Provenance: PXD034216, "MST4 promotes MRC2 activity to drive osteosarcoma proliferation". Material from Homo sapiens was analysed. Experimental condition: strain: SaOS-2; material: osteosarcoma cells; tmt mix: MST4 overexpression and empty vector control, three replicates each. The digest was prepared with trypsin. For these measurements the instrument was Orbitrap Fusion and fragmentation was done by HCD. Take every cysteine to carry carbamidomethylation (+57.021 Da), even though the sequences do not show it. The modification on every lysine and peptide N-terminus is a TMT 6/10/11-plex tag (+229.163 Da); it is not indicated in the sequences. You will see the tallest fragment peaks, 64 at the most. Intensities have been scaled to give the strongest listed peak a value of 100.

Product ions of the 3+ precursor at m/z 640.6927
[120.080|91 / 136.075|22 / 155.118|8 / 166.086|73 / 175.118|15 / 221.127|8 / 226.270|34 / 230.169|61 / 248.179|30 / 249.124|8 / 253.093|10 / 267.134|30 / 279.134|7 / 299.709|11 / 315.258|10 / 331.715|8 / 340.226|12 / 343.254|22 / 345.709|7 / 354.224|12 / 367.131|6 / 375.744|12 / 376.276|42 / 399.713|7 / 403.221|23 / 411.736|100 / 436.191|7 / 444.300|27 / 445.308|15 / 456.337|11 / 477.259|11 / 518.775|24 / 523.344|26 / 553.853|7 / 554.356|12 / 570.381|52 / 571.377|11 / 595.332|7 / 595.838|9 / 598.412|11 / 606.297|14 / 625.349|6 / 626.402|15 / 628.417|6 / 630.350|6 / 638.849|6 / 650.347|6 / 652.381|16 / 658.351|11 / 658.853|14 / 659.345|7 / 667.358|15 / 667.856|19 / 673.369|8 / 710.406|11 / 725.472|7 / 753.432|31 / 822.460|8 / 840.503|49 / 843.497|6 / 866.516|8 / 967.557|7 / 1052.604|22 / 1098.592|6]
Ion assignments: 376.276: y1, 523.344: y2, 652.381: y3, 753.432: y4, 866.516: y5, 967.557: y6, 1098.592: y7, 343.254: b1, 456.337: b2, 570.381: b3, 354.224: b4²⁺, 822.460: b5, 411.736: b5²⁺, 477.259: b6²⁺, 345.709: b4-NH3²⁺, 403.221: b5-NH3²⁺, 518.775: b7-H2O²⁺, 315.258: a1, 253.093: internal HD, 120.080: immonium F, 230.169: tag ion
Candidates, best first:
1. ILNHDMTLTEFK - 99%
PTMs: only the fixed ones
Mass error: -1.5 ppm
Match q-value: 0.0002
Neutral mass: 1919.056 Da
Stretches of unproven order: none